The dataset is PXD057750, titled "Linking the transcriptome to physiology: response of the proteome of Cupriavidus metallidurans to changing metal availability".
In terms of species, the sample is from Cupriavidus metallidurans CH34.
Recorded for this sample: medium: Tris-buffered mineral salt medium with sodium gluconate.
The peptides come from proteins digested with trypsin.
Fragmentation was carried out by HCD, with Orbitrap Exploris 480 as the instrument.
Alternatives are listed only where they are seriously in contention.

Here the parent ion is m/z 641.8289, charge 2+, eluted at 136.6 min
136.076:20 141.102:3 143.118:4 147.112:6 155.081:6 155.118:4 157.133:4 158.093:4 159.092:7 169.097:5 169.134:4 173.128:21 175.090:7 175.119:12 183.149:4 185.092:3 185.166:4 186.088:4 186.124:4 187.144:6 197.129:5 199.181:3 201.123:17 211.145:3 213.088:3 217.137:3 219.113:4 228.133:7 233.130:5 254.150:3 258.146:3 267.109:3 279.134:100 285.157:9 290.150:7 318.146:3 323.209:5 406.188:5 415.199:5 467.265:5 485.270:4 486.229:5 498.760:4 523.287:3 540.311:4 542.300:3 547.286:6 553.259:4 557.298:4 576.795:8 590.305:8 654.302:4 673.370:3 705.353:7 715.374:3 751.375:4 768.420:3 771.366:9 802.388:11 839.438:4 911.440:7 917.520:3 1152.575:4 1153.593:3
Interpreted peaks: {"y2": 279.13, "b2": 201.12, "b5": 485.27, "b5-H2O": 467.27, "a2": 173.13, "int VQG": 285.16, "int FAA": 290.15, "immonium Y": 136.08}
Match: SIVQGVFAAMPY
Conf.: 25%